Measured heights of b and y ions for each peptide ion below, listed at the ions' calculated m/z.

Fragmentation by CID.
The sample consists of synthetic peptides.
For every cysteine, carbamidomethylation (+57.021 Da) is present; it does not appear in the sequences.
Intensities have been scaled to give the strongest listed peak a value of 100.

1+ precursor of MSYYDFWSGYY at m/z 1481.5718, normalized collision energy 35
660.233 3 b5
675.277 9 y5
807.302 7 b6
822.346 5 y6
937.373 2 y7
993.381 24 b7
1080.413 16 b8
1100.436 4 y8
1137.435 19 b9
1263.499 5 y9
1300.498 100 b10

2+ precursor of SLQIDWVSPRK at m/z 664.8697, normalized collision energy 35
201.123 5 b2
303.214 2 y2
329.182 28 b3
386.727 3 y6++
400.267 31 y3
442.266 8 b4
444.240 3 y7++
487.299 100 y4
500.782 6 y8++
557.293 32 b5
564.812 43 y9++
586.367 46 y5
591.817 2 b10++
621.354 7 y10++
743.372 17 b6
772.446 83 y6
842.441 19 b7
887.473 86 y7
929.473 8 b8
1000.557 54 y8
1026.526 2 b9
1128.616 12 y9
1182.627 5 b10

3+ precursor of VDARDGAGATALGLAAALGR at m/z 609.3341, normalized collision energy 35
175.119 2 y1
215.103 1 b2
232.140 33 y2
279.672 2 y6++
286.140 2 b3
343.167 2 b7++
345.224 48 y3
416.262 57 y4
421.266 4 y9++
457.720 3 b10++
487.299 68 y5
493.239 15 b11++
507.309 3 y11++
542.827 3 y12++
549.781 66 b12++
557.268 4 b5
558.336 44 y6
571.338 5 y13++
578.291 24 b13++
614.289 4 b6
635.367 49 y15++
670.352 95 b15++
671.420 36 y7
685.326 3 b7
692.881 2 y16++
705.870 70 b16++
728.441 53 y8
741.389 92 b17++
742.348 61 b8
770.931 2 y17++
797.931 100 b18++
806.450 7 y18++
813.385 4 b9
826.442 22 b19++
841.525 11 y9
863.963 1 y19++
912.562 2 y10
914.433 2 b10
985.470 3 b11

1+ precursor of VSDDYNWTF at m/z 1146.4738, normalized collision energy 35
417.162 4 b4
453.213 4 y3
567.256 7 y4
580.225 6 b5
694.268 34 b6
730.320 7 y5
845.346 29 y6
880.347 100 b7
960.373 3 y7
981.395 76 b8
1047.405 1 y8

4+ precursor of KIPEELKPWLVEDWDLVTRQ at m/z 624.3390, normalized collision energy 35
303.178 2 y2
308.692 2 y5++
404.225 15 y3
503.294 14 y4
588.650 4 b14+++
616.378 3 y5
664.687 7 b16+++
667.398 7 b11++
697.710 9 b17+++
731.405 12 y6
783.426 100 b19+++
789.432 8 b13++
882.472 4 b14++
939.985 30 b15++
996.527 15 b16++

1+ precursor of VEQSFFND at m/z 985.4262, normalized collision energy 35
357.177 13 b3
395.156 9 y3
444.209 12 b4
542.225 22 y4
591.277 86 b5
629.257 28 y5
738.346 100 b6
757.315 62 y6
852.389 77 b7
886.358 7 y7

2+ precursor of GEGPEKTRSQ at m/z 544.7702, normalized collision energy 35
244.093 54 b3
423.227 3 y7++
428.220 2 b8++
451.738 19 y8++
471.736 5 b9++
491.257 2 y4
619.352 2 y5
748.395 1 y6
845.448 100 y7
942.464 3 b9

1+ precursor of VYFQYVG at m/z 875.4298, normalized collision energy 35
263.139 1 b2
410.207 1 b3
466.230 1 y4
538.266 9 b4
613.298 4 y5
701.329 48 b5
800.398 100 b6

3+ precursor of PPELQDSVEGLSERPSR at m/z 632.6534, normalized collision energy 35
258.156 5 y4++
324.155 5 b3
359.204 5 y3
366.193 1 y6++
437.239 4 b4
451.246 32 y8++
515.305 7 y4
565.298 9 b5
608.818 59 y11++
666.331 31 y12++
680.325 15 b6
730.360 30 y13++
731.379 4 y6
767.357 2 b7
769.378 9 b14++
786.902 70 y14++
851.424 43 y15++
861.421 5 b16++
866.425 4 b8
899.950 100 y16++
901.485 14 y8
995.468 6 b9
1052.490 2 b10

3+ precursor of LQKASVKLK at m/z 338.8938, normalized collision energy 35
130.602 4 y2++
147.113 6 y1
221.145 2 b4++
242.150 28 b2
244.184 4 y4++
260.197 6 y2
264.661 2 b5++
287.700 4 y5++
314.195 4 b6++
323.218 14 y6++
370.245 12 b3
378.242 30 b7++
387.266 100 y7++
388.292 14 y3
434.784 16 b8++
441.282 4 b4
451.295 38 y8++
487.360 6 y4
574.392 6 y5
627.382 8 b6
645.429 12 y6

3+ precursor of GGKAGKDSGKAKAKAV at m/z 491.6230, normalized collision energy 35
189.123 5 y2
243.145 2 b3
294.197 3 y6++
307.666 1 b7++
314.182 6 b4
317.218 5 y3
351.182 3 b8++
358.245 8 y7++
371.204 3 b5
386.756 6 y8++
388.255 6 y4
430.272 100 y9++
443.741 40 b10++
499.299 2 b6
516.350 8 y5
543.307 10 b12++
551.833 5 y11++
578.825 7 b13++
580.343 38 y12++
587.388 20 y6
614.326 22 b7
615.862 80 y13++
642.873 47 b14++
678.391 4 b15++
679.909 8 y14++
701.358 2 b8
715.482 3 y7
772.504 3 y8

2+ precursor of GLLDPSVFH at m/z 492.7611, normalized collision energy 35
171.113 20 b2
284.197 23 b3
293.653 15 y5++
303.145 4 y2
399.224 55 b4
402.214 2 y3
407.708 34 y7++
464.250 11 y8++
583.309 1 b6
586.298 100 y5
682.377 8 b7
701.325 67 y6
814.409 48 y7

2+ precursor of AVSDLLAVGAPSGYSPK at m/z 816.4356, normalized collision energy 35
244.166 1 y2
331.198 5 y3
486.256 3 b5
599.340 10 b6
638.314 2 y6
670.377 21 b7
731.383 1 y15++
735.367 47 y7
769.445 62 b8
780.917 2 y16++
806.404 32 y8
826.467 7 b9
863.426 100 y9
897.504 33 b10
962.494 25 y10
1033.531 21 y11
1146.615 6 y12
1259.699 1 y13
1301.674 9 b14
1388.706 7 b15